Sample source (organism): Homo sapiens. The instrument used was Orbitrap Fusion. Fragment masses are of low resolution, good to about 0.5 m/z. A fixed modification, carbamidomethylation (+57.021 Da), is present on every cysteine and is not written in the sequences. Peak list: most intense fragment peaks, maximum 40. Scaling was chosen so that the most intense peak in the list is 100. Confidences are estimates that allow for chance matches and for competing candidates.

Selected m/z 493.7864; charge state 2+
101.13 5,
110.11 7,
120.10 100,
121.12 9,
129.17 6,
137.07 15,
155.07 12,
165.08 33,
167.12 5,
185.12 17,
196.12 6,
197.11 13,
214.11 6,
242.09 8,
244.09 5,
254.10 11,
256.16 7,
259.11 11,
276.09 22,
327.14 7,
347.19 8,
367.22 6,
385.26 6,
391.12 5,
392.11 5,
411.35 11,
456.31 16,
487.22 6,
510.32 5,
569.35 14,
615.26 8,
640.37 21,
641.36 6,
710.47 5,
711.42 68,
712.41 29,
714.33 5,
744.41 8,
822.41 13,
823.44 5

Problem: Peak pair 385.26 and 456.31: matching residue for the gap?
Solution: The gap amounts to 71.05; the matching residue is alanine (A) at residue mass 71.04.

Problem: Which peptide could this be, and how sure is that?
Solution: FQAALALSR[Label:13C(6)15N(4)] (0.99)

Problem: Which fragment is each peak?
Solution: y_1 = 185.12 | y_3 = 385.26 | y_4 = 456.31 | y_5 = 569.35 | y_6 = 640.37 | y_7 = 711.42 | b_2 = 276.09 | b_3 = 347.19 | y_1-H2O = 167.12 | y_2-H2O = 254.10 | y_3-H2O = 367.22 | y_8-NH3 = 822.41 | y_8-H2O++ = 411.35 | b_2-NH3 = 259.11 | y_6 isotope = 641.36 | y_7 isotope = 712.41 | y_8-NH3 isotope = 823.44

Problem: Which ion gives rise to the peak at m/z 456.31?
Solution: At m/z 456.31 the ion is y_4, which denotes the last 4 residues (ALSR), charge 1+.

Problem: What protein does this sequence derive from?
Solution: KIF-binding protein (KIFBP, Q96EK5), residues 13 to 21.

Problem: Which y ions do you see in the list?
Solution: y1, y3, y4, y5, y6 and y7.

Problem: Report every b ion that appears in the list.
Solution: b2 and b3.